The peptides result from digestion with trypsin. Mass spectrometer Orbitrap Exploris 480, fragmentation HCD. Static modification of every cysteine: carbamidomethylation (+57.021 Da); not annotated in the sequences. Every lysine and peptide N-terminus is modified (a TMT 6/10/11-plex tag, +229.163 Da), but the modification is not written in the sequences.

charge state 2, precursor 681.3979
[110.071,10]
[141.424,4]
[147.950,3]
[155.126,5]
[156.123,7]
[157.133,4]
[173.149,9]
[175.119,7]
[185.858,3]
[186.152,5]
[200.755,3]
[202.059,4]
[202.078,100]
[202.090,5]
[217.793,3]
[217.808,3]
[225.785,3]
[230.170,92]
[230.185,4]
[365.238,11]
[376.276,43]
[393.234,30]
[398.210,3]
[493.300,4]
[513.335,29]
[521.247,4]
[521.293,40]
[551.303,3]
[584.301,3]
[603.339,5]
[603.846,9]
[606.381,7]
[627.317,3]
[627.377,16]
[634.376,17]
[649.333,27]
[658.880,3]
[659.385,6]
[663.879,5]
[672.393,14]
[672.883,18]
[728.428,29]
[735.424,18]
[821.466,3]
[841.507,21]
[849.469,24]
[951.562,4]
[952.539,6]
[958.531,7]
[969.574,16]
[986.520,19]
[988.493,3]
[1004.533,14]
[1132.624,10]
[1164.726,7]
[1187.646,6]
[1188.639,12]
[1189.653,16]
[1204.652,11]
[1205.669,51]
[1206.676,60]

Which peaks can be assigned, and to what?
376.28 [y1 +K]; 513.34 [y2 +H]; 627.38 [y3 +N]; 728.43 [y4 +T]; 841.51 [y5 +I]; 969.57 [y6 +Q]; 393.23 [b1 +Y]; 521.29 [b2 +Q]; 634.38 [b3 +I]; 735.42 [b4 +T]; 849.47 [b5 +N]; 986.52 [b6 +H]; 951.56 [y6-H2O]; 952.54 [y6-NH3]; 365.24 [a1]; 493.30 [a2]; 606.38 [a3]; 958.53 [a6]; 672.39 [p-H2O^2]; 672.88 [p-NH3^2]; 110.07 [imm H]; 230.17 [cleaved tag]

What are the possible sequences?
YQITNHK (prob. 99%)

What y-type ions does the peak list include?
y1, y2, y3, y4, y5 and y6.

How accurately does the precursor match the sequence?
Compared with the calculated m/z (681.4007), the error amounts to -4.1 ppm.

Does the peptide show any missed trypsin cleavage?
None present.